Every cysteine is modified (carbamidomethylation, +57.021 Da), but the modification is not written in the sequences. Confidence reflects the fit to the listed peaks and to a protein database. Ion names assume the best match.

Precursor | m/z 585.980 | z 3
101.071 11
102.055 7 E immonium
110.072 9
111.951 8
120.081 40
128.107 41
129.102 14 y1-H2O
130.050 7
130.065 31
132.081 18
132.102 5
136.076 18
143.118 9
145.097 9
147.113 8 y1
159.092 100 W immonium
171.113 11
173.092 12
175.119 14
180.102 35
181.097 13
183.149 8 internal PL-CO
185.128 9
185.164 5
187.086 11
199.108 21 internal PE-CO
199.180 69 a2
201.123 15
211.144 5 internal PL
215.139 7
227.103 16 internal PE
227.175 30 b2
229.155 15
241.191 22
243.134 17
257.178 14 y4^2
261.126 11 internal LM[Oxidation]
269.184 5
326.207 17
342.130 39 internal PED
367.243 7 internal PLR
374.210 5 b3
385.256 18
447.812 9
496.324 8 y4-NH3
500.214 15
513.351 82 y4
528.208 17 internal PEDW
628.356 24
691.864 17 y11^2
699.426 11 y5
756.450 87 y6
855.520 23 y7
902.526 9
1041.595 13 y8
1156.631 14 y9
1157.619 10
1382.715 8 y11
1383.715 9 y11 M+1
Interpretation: ILM[Oxidation]PEDWVGWPLRK
How sure: 99%
Lower-ranked matches: none
PTMs: oxidation on M3 | Theoretical neutral mass: 1754.9178 Da | Stretches of unproven order: P4-E5, P11-R13

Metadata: Biological source: Synechococcus elongatus PCC 7942 = FACHB-805. Conditions of this sample: strain: PCC 7942; material: isolated thylakoid membranes; genotype: wild type; medium: BG11; treatment: growth light (40 µmol photons m-2 s-1); time: 14 days. Digest: trypsin. The measurements were made on Q Exactive.